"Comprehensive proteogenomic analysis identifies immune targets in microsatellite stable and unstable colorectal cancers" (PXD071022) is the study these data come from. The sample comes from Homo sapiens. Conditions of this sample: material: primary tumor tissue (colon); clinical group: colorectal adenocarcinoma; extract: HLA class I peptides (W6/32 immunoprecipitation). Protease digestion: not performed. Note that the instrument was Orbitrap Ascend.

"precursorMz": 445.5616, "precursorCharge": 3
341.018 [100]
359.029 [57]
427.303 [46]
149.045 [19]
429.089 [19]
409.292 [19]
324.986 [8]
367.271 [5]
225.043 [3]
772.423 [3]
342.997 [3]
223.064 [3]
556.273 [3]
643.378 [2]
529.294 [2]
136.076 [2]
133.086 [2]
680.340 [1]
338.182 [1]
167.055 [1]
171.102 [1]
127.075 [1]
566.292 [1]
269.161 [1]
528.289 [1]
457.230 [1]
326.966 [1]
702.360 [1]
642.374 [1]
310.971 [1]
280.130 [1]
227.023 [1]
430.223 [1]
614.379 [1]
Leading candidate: THVVENVDATHI, probability 0.90
Modified residues: none | Calculated monoisotopic mass: 1333.6626 Da | Intensity explained: 3% | Cleavages seen: 5 of 11 | Protein match: Coagulation factor XIII A chain (F13A1, P00488) | Residues: 450-461 | Species: Homo sapiens | Residues the ladder does not order: T1-V3, V4-E5, D8-T10, H11-I12
Ion assignments: 269.161 (y(2)) | 338.182 (b(3)) | 556.273 (y(5)) | 566.292 (b(5)) | 680.340 (b(6))